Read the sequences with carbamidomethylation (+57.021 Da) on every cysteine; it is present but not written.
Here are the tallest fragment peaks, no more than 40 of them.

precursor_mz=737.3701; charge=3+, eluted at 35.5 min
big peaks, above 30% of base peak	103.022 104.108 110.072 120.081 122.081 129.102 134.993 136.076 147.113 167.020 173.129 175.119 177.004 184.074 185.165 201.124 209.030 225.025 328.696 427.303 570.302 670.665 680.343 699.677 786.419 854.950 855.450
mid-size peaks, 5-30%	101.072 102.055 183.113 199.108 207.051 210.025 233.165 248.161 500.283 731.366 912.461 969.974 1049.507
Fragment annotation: 101.072 Imm-Q, 102.055 Imm-E, 110.072 Imm-H, 120.081 Imm-F, 173.129 a2, 175.119 y1, 183.113 b2-H2O, 201.124 b2, 328.696 y5^2, 500.283 y4, 670.665 y17^3, 680.343 y11^2, 699.677 y18^3, 731.366 prec-H2O^3, 786.419 y13^2, 854.950 y14^2, 855.450 y14^2 13C, 912.461 y15^2, 969.974 y16^2
First choice: LSADDHVINQAFQDRPVER
Chance of being right: 0.99
Formula: C94H148N30O32
Theoretical neutral mass: 2209.0876 Da
Matched intensity: 48%
Backbone bonds with an ion: 10 of 18
Neutral mass: 2209.088 Da
Order not shown by the fragments: V7-I8, N9-D14, P16-E18

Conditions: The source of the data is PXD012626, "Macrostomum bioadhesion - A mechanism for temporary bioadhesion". The sample originates from Macrostomum lignano. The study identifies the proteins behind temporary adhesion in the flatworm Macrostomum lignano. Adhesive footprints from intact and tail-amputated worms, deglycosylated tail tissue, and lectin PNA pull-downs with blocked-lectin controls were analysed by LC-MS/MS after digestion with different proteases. Conditions of this sample: strain: DV1. For digestion, trypsin was used. The instrument was Q Exactive, and the fragmentation method was HCD.